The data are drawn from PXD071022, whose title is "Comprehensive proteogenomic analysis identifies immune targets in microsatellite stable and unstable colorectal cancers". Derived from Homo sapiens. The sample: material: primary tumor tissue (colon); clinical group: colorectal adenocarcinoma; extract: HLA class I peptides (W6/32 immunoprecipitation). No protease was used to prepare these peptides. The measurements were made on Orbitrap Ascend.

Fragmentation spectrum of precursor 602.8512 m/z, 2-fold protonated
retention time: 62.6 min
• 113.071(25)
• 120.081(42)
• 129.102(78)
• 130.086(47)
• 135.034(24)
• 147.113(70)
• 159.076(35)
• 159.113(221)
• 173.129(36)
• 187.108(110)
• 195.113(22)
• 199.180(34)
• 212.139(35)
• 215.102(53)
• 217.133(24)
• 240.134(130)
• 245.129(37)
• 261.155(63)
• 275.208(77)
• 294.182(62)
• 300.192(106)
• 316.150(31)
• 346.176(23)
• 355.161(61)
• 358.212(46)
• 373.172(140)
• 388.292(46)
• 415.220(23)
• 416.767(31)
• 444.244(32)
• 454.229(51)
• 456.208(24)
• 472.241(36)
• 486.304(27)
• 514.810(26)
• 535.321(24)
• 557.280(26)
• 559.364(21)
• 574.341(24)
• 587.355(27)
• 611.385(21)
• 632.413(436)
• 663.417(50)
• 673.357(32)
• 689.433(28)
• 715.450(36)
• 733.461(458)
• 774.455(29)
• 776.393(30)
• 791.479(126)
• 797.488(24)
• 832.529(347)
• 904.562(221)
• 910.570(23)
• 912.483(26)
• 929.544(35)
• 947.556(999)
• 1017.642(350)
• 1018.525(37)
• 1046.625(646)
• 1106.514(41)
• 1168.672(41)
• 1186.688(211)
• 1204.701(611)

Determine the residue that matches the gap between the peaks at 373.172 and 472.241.
The distance between the peaks is 99.069, which fits the residue mass of valine (V), 99.068.

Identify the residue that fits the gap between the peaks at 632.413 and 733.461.
Gap 101.048: threonine (T), residue mass 101.048.

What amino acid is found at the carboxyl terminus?
Lysine [K].

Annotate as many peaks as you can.
imm F at 120.08; y1-H2O at 129.10; y1-NH3 at 130.09; y1 at 147.11; b2 at 159.08; int. VD at 215.10; int. PF-CO at 217.13; b3-H2O at 240.13; int. PF at 245.13; y2 at 275.21; int. TVD at 316.15; int. TPF at 346.18; b4-H2O at 355.16; int. PFI at 358.21; b4 at 373.17; y3 at 388.29; int. TVDV at 415.22; y7^2 at 416.77; a5 at 444.24; b5-H2O at 454.23; b5 at 472.24; int. PFIK at 486.30; y9-H2O^2 at 514.81; y10^2 at 574.34; y5 at 632.41; y6-H2O at 715.45; y6 at 733.46; y7 at 832.53; b9-H2O at 912.48; y8-H2O at 929.54; y8 at 947.56; y9 at 1046.63; p at 1204.70

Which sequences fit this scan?
GTVDVTPFIKK
Match probability: 99%
Likely also present: SVLIQKQIFK [z=2] - b2 at 187.11; y2 at 294.18; b3 at 300.19; y4 at 535.32; y5 at 663.42; y6 at 791.48; b7 at 797.49; y7 at 904.56; b8 at 910.57; y8 at 1017.64